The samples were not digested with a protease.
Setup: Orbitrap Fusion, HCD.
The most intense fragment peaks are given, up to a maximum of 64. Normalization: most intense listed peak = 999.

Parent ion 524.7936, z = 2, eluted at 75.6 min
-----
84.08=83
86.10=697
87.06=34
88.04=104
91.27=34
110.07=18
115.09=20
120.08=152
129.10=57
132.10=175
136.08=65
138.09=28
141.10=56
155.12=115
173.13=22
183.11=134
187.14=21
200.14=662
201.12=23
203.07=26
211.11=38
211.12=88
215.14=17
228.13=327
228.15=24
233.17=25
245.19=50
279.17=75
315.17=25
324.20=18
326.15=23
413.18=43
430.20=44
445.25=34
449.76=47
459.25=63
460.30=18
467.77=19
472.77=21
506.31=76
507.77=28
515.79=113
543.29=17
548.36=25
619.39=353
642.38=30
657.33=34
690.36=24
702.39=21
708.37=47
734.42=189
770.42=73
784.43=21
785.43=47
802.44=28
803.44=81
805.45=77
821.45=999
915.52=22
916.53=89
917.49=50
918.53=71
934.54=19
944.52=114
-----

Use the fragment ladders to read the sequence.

From precursor m/z 524.7936 and charge 2+, the neutral mass comes to 1047.573 Da.

The y ions, taken from the C-terminus, build up from water plus a proton (19.018):
y1 132.10: +113.08 = L/I
y2 279.17: +147.07 = F
y4 548.36: +269.19 = maybe L/I + R; order not shown
y5 619.39: +71.03 = A
y6 734.42: +115.03 = D
y7 821.45: +87.03 = S
y8 934.54: +113.09 = L/I
MH+ minus the last y ion: 114.04 = N

b ions, from the N-terminus, starting at a proton (1.007):
b2 228.13: +227.12 = maybe A + R, or L/I + N, or Q + V; order not shown
b3 315.17: +87.04 = S
b? 657.33: +342.16 = a stretch of undetermined residues
b? 770.42: +113.09 = L/I
b? 917.49: +147.07 = F
Remainder from the last b ion to MH+ minus water: 113.08 = L/I

Across the two ladders, b 657.33 to the complement of y 548.36: 156.10 = R

Matched peptide: NLSDARIFI. Calculated mass: 1047.571 Da. The ladders do not distinguish L from I.

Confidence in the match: firm
Peak annotations: y7 at 821.45, imm. L/I at 86.10, a2 at 200.14, y5 at 619.39, b2 at 228.13, y6 at 734.42, y1 at 132.10, imm. F at 120.08, internal-LS-18 at 183.11, parent-18(2+) at 515.79, imm. D at 88.04, y8-18 at 916.53, y7-18 at 803.44, y2 at 279.17, b7 at 770.42, b8(2+) at 459.25, b8 at 917.49, internal-SDAR at 430.20, b2-17 at 211.11, b6 at 657.33, a1 at 87.06, internal-SD at 203.07, b3 at 315.17, y4 at 548.36, internal-AR at 228.15, internal-LS at 201.12, internal-LS-28 at 173.13, y8 at 934.54, y8(2+) at 467.77